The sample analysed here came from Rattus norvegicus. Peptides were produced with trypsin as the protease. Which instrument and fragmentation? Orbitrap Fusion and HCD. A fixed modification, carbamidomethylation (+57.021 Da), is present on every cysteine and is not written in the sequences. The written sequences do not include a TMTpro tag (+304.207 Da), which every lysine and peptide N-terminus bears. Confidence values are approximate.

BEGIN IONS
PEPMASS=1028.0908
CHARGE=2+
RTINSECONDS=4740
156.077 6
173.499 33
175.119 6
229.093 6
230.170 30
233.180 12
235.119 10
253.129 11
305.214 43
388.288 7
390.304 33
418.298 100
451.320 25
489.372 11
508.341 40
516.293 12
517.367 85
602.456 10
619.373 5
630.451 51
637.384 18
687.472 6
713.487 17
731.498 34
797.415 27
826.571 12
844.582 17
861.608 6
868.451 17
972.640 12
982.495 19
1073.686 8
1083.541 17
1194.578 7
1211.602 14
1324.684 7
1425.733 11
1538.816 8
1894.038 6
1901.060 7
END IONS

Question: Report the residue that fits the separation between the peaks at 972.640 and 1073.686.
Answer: With a residue mass of 101.048, threonine (T) matches the gap of 101.046.

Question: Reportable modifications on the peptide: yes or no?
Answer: The answer is no.

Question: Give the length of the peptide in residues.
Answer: Residues: 13.

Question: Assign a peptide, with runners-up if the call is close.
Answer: LVLTLQTNACEGK
Match confidence: secure, 99%

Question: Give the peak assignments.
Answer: 451.320 y1; 508.341 y2; 637.384 y3; 797.415 y4; 868.451 y5; 982.495 y6; 1083.541 y7; 1211.602 y8; 1324.684 y9; 1425.733 y10; 1538.816 y11; 418.298 b1; 517.367 b2; 630.451 b3; 731.498 b4; 844.582 b5; 972.640 b6; 1073.686 b7; 619.373 y3-H2O; 1194.578 y8-NH3; 713.487 b4-H2O; 826.571 b5-H2O; 390.304 a1; 489.372 a2; 602.456 a3; 305.214 cleaved tag

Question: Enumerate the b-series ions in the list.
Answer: b1, b2, b3, b4, b5, b6 and b7.

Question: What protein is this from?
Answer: Neuroendocrine convertase 2 (Pcsk2, P28841), residues 484 to 496.

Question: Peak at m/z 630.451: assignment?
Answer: The peak at m/z 630.451 belongs to b3, i.e. the first 3 residues (LVL), charge 1+.

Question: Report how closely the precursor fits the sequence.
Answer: Error -1.0 ppm vs. calculated m/z 1028.0918.